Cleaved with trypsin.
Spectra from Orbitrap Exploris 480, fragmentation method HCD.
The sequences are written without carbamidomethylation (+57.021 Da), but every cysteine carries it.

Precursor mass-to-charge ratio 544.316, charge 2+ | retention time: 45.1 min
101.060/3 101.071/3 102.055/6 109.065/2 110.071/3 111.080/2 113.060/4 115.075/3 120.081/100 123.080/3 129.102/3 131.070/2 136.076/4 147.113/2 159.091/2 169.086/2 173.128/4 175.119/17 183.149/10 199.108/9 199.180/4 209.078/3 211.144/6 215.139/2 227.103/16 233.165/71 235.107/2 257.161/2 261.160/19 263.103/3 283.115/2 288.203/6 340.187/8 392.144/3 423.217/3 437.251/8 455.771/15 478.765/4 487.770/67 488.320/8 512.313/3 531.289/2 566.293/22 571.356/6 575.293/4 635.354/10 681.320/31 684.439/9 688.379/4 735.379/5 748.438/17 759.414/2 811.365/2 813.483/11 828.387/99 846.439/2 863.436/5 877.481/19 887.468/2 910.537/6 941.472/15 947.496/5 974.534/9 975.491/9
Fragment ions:
175.12: y1 +R
288.20: y2 +L
488.32: y4 +SL
635.35: y5 +M(ox)
748.44: y6 +L
877.48: y7 +E
974.53: y8 +P
487.77: y8^2
211.14: b2 +LP
340.19: b3 +E
571.36: y5-64
684.44: y6-64
813.48: y7-64
910.54: y8-64
455.77: y8-64^2
478.77: y8-18^2
183.15: a2
512.31: prec-64^2
102.06: immonium E
ID: LPELM(ox)SLLR (very likely)
PTMs: oxidation on M5
Formula: C48H86N12O14S
Monoisotopic mass: 1086.6107 Da
Matched intensity: 32%
Bonds covered: 7 of 8
Neutral mass: 1086.617 Da
Probably co-isolated: FLFDEYVR [z=2] - b2 261.16, y3 437.25, y4 566.29, y5 681.32, y6 828.39, y7 941.47